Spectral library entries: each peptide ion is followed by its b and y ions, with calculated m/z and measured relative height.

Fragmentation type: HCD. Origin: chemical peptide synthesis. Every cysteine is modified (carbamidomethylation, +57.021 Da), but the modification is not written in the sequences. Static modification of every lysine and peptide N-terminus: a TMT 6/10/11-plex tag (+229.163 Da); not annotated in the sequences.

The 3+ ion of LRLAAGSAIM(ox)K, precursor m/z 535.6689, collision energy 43
* 250.181 | 37 b2(2+)
* 262.159 | 2 y2(2+)
* 306.723 | 5 b3(2+)
* 318.701 | 5 y3(2+)
* 342.242 | 15 b4(2+)
* 343.254 | 15 b1
* 376.276 | 100 y1
* 377.760 | 10 b5(2+)
* 406.271 | 22 b6(2+)
* 449.787 | 90 b7(2+)
* 485.306 | 88 b8(2+)
* 499.355 | 7 b2
* 523.311 | 29 y2
* 541.848 | 24 b9(2+)
* 612.439 | 2 b3
* 636.395 | 5 y3
* 707.432 | 5 y4
* 754.514 | 5 b5
* 811.535 | 7 b6
* 898.567 | 20 b7
* 969.604 | 32 b8
* 1082.688 | 7 b9

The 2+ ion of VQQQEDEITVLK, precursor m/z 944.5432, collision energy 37
* 329.239 | 74 b1
* 376.276 | 100 y1
* 457.297 | 67 b2
* 489.360 | 71 y2
* 585.356 | 42 b3
* 588.428 | 33 y3
* 689.476 | 52 y4
* 713.414 | 30 b4
* 802.560 | 21 y5
* 842.457 | 23 b5
* 931.603 | 26 y6
* 957.484 | 69 b6
* 1046.630 | 16 y7
* 1086.526 | 65 b7
* 1175.672 | 13 y8
* 1199.611 | 34 b8
* 1300.658 | 26 b9
* 1303.731 | 9 y9
* 1399.727 | 15 b10
* 1431.789 | 6 y10
* 1512.811 | 11 b11
* 1559.848 | 6 y11

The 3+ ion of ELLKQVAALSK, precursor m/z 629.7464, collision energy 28
* 376.276 | 11 y1
* 463.308 | 33 y2
* 471.823 | 22 b4(2+)
* 535.852 | 22 b5(2+)
* 576.392 | 11 y3
* 585.381 | 100 b3
* 620.905 | 67 b7(2+)
* 647.429 | 33 y4
* 651.929 | 11 y8(2+)
* 656.424 | 44 b8(2+)
* 712.966 | 33 b9(2+)
* 718.466 | 33 y5
* 765.013 | 11 y10(2+)

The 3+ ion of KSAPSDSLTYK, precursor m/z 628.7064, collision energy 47
* 294.218 | 17 b1(2+)
* 337.734 | 38 b2(2+)
* 373.252 | 39 b3(2+)
* 376.276 | 82 y1
* 465.295 | 10 b5(2+)
* 522.808 | 100 b6(2+)
* 539.339 | 54 y2
* 566.324 | 26 b7(2+)
* 587.428 | 23 b1
* 622.866 | 4 b8(2+)
* 640.387 | 45 y3
* 674.460 | 18 b2
* 745.497 | 13 b3
* 753.471 | 6 y4
* 840.503 | 10 y5
* 1042.562 | 4 y7
* 1044.609 | 14 b6
* 1139.615 | 4 y8

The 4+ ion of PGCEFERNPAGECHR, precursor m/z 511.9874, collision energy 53
* 156.593 | 7 y2(2+)
* 175.119 | 100 y1
* 236.608 | 1 y3(2+)
* 312.178 | 25 y2
* 327.223 | 2 b1
* 365.158 | 4 y6(2+)
* 384.244 | 71 b2
* 472.209 | 26 y3
* 544.275 | 36 b3
* 553.269 | 34 b7(2+)
* 601.251 | 6 y4
* 610.290 | 26 b8(2+)
* 613.278 | 2 y10(2+)
* 658.273 | 33 y5
* 673.318 | 30 b4
* 729.310 | 7 y6
* 820.386 | 9 b5
* 826.362 | 6 y7
* 940.405 | 2 y8
* 949.429 | 9 b6

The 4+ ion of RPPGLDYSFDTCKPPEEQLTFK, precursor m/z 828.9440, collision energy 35
* 319.203 | 4 b4(2+)
* 369.242 | 9 y4(2+)
* 375.745 | 4 b5(2+)
* 376.276 | 49 y1
* 386.271 | 20 b1
* 433.258 | 100 b6(2+)
* 514.790 | 6 b7(2+)
* 523.344 | 41 y2
* 558.306 | 11 b8(2+)
* 580.377 | 2 b3
* 610.840 | 2 y8(2+)
* 624.392 | 54 y3
* 631.840 | 6 b9(2+)
* 659.366 | 26 y9(2+)
* 666.017 | 20 b13(3+)
* 689.354 | 49 b10(2+)
* 698.368 | 5 b14(3+)
* 737.476 | 28 y4
* 739.878 | 4 b11(2+)
* 773.733 | 6 b16(3+)
* 816.747 | 9 b17(3+)
* 819.893 | 6 b12(2+)
* 837.995 | 5 y10(2+)
* 859.433 | 10 b18(3+)
* 865.509 | 36 b6
* 918.010 | 5 y11(2+)
* 968.534 | 15 y12(2+)
* 976.502 | 6 y21(3+)
* 994.577 | 12 y6
* 998.522 | 20 b13(2+)
* 1026.048 | 9 y13(2+)
* 1099.582 | 7 y14(2+)
* 1115.605 | 6 b8
* 1123.620 | 6 y7
* 1160.096 | 4 b16(2+)
* 1220.672 | 17 y8
* 1224.630 | 15 y16(2+)
* 1288.646 | 7 b18(2+)
* 1317.725 | 33 y9
* 1377.700 | 15 b10
* 1638.778 | 4 b12

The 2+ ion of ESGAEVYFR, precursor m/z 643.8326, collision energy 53
* 175.119 | 100 y1
* 322.187 | 16 y2
* 357.184 | 3 y5(2+)
* 359.213 | 52 b1
* 446.245 | 26 b2
* 485.251 | 10 y3
* 503.266 | 73 b3
* 574.303 | 80 b4
* 584.319 | 7 y4
* 703.346 | 56 b5
* 802.414 | 1 b6
* 928.452 | 3 y8

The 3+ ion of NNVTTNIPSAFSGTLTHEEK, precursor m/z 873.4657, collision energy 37
* 344.213 | 3 b1
* 376.276 | 22 y1
* 386.214 | 9 y4(2+)
* 436.737 | 5 y5(2+)
* 458.256 | 12 b2
* 493.279 | 2 y6(2+)
* 505.318 | 18 y2
* 557.324 | 16 b3
* 572.314 | 2 y8(2+)
* 615.830 | 2 y9(2+)
* 634.361 | 26 y3
* 658.372 | 13 b4
* 689.364 | 2 y10(2+)
* 759.420 | 11 b5
* 771.420 | 20 y4
* 816.925 | 8 y13(2+)
* 872.468 | 19 y5
* 873.463 | 100 b6
* 985.552 | 7 y6
* 986.547 | 30 b7
* 1086.599 | 2 y7
* 1143.621 | 5 y8
* 1170.632 | 2 b9
* 1230.653 | 6 y9
* 1241.669 | 2 b10
* 1632.843 | 2 y13
* 1633.838 | 2 b14

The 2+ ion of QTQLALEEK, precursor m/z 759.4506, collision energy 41
* 358.229 | 97 b1
* 376.276 | 59 y1
* 459.276 | 50 b2
* 505.318 | 44 y2
* 587.335 | 100 b3
* 634.361 | 31 y3
* 700.419 | 59 b4
* 747.445 | 25 y4
* 771.456 | 53 b5
* 818.482 | 28 y5
* 884.540 | 16 b6
* 931.566 | 13 y6
* 1013.583 | 10 b7
* 1059.625 | 4 y7
* 1142.625 | 4 b8
* 1160.672 | 9 y8

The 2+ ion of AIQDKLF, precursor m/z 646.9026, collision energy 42
* 301.207 | 100 b1
* 414.291 | 53 b2
* 507.821 | 23 b5(2+)
* 542.350 | 26 b3
* 564.363 | 7 b6(2+)
* 636.428 | 56 y3
* 657.377 | 83 b4
* 751.455 | 13 y4
* 879.514 | 15 y5
* 992.598 | 13 y6